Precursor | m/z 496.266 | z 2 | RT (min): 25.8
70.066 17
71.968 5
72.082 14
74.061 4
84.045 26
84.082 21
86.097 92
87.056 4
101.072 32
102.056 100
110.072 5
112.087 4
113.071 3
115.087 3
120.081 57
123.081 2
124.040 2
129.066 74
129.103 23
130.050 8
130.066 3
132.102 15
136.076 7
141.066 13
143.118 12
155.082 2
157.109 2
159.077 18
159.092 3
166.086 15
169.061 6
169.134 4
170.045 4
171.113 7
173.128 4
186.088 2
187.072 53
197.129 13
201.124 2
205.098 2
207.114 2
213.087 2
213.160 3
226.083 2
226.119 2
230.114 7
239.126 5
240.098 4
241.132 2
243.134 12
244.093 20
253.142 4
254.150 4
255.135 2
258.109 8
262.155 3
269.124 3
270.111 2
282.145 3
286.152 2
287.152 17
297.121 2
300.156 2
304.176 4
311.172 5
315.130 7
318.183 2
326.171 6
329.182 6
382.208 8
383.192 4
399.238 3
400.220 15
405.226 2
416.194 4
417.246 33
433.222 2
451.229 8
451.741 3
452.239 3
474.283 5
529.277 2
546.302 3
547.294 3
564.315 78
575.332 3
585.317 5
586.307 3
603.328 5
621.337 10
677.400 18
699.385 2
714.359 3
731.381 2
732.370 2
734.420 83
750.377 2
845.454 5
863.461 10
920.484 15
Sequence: AGEGLFREL
Conf.: 99%
Could also be: n/a
Monoisotopic mass: 990.5134 Da
Share of listed intensity explained: 73%
Precursor neutral mass: 990.517 Da
Residues the ladder does not order: none
Peak assignments: 102.056 = imm. E, 86.097 = imm. L/I, 734.420 = y(6), 564.315 = y(4), 129.066 = b(2), 120.081 = imm. F, 187.072 = internal-GE, 417.246 = y(3), 101.072 = a(2), 84.045 = imm. E-H2O, 244.093 = internal-GEG, 677.400 = y(5), 159.077 = internal-GE-CO, 400.220 = y(3)-NH3, 132.102 = y(1), 920.484 = y(8), 143.118 = internal-GL-CO, 243.134 = y(2)-H2O, 863.461 = y(7), 258.109 = b(3), 230.114 = a(3), 315.130 = b(4), 171.113 = internal-GL, 169.061 = internal-GE-H2O, 845.454 = y(7)-H2O, 474.283 = internal-GLFR, 112.087 = imm. R-NH3, 304.176 = internal-FR, 240.098 = b(3)-H2O, 714.359 = b(7)-NH3, 282.145 = internal-EGL-H2O, 546.302 = y(4)-H2O, 399.238 = y(3)-H2O, 451.741 = y(8)-H2O++, 547.294 = y(4)-NH3, 433.222 = internal-FRE, 286.152 = internal-RE, 297.121 = b(4)-H2O, 731.381 = b(7), 300.156 = internal-EGL, 226.083 = internal-GEG-H2O, 318.183 = internal-GLF

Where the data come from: Sampled organism(s): Nitrospira moscoviensis. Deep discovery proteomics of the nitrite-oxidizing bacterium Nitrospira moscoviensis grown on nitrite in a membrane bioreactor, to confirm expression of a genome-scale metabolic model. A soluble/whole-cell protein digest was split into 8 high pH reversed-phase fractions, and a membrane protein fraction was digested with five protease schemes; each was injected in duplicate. Conditions of this sample: strain: M-1; genome: NZ_CP011801.1; material: cells; medium: NOB mineral salts medium with nitrite; setting: membrane bioreactor, steady state; extract: membrane protein fraction (DDM solubilised). The digest was prepared with chymotrypsin. The mass spectrometer was Q Exactive.